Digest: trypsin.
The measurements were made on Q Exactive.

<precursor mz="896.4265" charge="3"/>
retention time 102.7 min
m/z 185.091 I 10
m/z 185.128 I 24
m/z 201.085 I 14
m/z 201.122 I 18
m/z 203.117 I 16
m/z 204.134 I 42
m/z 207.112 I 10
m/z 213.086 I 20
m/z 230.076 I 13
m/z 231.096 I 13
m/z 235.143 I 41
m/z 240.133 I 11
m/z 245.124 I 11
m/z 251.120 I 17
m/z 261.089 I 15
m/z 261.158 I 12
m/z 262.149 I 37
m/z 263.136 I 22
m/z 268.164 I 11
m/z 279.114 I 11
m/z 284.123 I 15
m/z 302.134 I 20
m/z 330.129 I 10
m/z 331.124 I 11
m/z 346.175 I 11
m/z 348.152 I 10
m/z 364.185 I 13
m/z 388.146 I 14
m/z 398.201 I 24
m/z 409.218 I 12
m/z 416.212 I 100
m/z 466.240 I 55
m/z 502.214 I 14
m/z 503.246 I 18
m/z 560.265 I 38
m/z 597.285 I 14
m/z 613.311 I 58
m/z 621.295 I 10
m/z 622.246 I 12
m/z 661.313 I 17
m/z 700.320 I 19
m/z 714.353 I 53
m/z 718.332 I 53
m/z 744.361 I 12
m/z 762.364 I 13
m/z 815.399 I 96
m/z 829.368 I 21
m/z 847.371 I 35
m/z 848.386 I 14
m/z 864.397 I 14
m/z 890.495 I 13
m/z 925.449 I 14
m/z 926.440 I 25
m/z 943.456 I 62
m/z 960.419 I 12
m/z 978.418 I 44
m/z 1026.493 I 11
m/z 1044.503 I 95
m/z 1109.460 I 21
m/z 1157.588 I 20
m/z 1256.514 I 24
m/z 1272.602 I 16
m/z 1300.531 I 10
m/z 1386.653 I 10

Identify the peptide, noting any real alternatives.
IATEAEFFSFGTNDLTQTTFGFSR [90%]

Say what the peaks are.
{"y2": 262.149, "y3": 409.218, "y4": 466.240, "y5": 613.311, "y6": 714.353, "y7": 815.399, "y8": 943.456, "y9": 1044.503, "y10": 1157.588, "y11": 1272.602, "y12": 1386.653, "y13^2": 744.361, "b2": 185.128, "b7": 762.364, "y2-NH3": 245.124, "y8-H2O": 925.449, "y8-NH3": 926.440, "y9-H2O": 1026.493, "b3-H2O": 268.164, "b6-H2O": 597.285, "int EA": 201.085, "int TE-H2O": 213.086, "int ND": 230.076, "int TE": 231.096, "int ATE-H2O": 284.123, "int ATE": 302.134, "int EAE": 330.129, "int TND": 331.124, "int AEF": 348.152, "int GTND": 388.146}

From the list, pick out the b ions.
b2 and b7.

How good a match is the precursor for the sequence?
The theoretical value, m/z 896.4256, yields a relative error of +1.0 ppm.

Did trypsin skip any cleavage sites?
The peptide contains none.

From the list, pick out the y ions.
y2, y3, y4, y5, y6, y7, y8, y9, y10, y11, y12 and y13.